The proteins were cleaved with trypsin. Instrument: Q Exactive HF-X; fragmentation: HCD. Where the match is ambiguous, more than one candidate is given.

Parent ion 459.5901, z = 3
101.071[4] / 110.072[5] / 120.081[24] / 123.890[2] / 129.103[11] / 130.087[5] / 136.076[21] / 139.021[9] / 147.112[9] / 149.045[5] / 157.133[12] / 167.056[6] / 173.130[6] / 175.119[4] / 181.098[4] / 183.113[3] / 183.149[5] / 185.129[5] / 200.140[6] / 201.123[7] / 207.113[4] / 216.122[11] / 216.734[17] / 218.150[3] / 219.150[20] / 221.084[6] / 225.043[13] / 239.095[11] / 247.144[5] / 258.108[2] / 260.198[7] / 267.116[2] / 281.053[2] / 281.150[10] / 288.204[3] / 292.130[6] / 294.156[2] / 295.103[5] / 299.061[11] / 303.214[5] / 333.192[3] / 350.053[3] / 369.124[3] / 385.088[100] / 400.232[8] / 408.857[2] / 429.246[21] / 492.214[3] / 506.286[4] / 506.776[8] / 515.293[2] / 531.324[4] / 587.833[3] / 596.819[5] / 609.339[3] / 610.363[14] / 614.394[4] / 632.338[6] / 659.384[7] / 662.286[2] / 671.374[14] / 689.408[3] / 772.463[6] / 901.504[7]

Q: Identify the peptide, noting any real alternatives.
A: LAYQELQIDRK
Confidence in the match: 99%
Close rivals: none

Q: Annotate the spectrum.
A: {"147.11": "y1", "303.21": "y2", "531.32": "y4", "659.38": "y5", "772.46": "y6", "901.50": "y7", "515.29": "y8^2+", "596.82": "y9^2+", "632.34": "y10^2+", "185.13": "b2", "129.10": "y1-18", "130.09": "y1-17", "400.23": "y3-18", "506.29": "y8-18^2+", "506.78": "y8-17^2+", "157.13": "a2", "101.07": "Imm-Q", "136.08": "Imm-Y"}

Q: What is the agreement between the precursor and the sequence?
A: From the calculated m/z, 459.5893, an error of +1.8 ppm follows.

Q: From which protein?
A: ADP-ribosylation factor GTPase-activating protein 2 (Arfgap2, Q99K28), residues 275 to 285.